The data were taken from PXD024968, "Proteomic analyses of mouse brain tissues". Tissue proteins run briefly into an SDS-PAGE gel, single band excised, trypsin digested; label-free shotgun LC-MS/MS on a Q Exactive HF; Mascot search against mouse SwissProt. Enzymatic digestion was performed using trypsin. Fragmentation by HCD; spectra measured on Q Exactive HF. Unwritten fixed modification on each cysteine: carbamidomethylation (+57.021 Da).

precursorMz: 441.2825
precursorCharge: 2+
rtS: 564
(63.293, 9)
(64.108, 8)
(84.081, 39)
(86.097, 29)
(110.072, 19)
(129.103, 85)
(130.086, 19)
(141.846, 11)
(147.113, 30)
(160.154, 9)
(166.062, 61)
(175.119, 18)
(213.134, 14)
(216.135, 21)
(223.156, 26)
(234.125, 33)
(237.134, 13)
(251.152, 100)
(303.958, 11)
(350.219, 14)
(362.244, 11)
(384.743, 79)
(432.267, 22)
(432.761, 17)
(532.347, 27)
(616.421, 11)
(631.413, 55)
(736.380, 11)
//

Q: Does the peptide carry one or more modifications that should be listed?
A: Negative.

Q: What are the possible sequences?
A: IHVAVSKK (0.99)

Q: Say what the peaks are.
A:
ion	m/z
y_1	147.11
y_3	362.24
y_5	532.35
y_6	631.41
y_7(2+)	384.74
b_2	251.15
b_3	350.22
y_1-18	129.10
y_1-17	130.09
a_2	223.16
internal-SK	216.14
internal-HV	237.13
imm. K-17	84.08
imm. L/I	86.10
imm. H	110.07

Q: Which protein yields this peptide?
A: Titin (Ttn, A2ASS6), residues 10160 to 10167.